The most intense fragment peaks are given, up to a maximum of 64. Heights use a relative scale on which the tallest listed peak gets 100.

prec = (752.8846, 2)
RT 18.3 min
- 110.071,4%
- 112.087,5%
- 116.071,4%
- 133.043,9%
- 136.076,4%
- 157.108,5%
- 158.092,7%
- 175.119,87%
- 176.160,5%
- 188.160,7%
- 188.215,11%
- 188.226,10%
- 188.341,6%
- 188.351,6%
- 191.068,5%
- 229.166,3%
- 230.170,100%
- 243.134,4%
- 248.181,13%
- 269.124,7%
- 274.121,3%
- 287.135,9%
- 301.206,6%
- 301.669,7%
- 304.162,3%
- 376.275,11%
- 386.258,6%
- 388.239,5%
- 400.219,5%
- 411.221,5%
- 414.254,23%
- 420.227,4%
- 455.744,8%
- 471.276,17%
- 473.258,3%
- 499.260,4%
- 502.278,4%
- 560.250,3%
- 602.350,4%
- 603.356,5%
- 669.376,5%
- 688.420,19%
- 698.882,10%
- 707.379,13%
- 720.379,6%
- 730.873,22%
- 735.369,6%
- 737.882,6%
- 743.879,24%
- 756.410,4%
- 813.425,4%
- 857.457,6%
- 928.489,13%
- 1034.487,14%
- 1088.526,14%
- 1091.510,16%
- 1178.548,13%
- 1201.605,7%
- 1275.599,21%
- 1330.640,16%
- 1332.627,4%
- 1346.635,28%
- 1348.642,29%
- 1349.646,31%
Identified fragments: y1 at 175.119, y2 at 304.162, y9 at 1034.487, y10 at 1091.510, y11 at 1178.548, b2 at 414.254, b3 at 471.276, b5 at 669.376, b6 at 756.410, b7 at 857.457, b8 at 928.489, b9 at 1088.526, b10 at 1201.605, b11 at 1330.640, y1-H2O at 157.108, y1-NH3 at 158.092, y2-NH3 at 287.135, y3-NH3 at 400.219, y4-NH3 at 560.250, a2 at 386.258, parent-H2O^2+ at 743.879, R-NH3 immonium at 112.087, C(cam) immonium at 133.043, tag ion at 230.170
Possible peptides:
  (+229.16)-PSGPTSTAC(+57.02)LER (confidence 99%)
Mods: a TMT 6/10/11-plex tag on the N-terminus and carbamidomethylation on C9
Error: -0.5 ppm
Source protein: tRNA pseudouridine synthase B (truB, A0ABX6NL40)
Position in protein: 15-26
Neutral mass: 1503.755 Da
Order not fixed by the main ion series: P4-T5

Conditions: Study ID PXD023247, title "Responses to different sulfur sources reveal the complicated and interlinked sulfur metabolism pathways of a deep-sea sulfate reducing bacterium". Derived from Oceanidesulfovibrio marinus. Sample details: run type: fraction series; strain: CS1; material: cells. Cleaved with trypsin. MS/MS on Q Exactive Plus, fragmentation by HCD.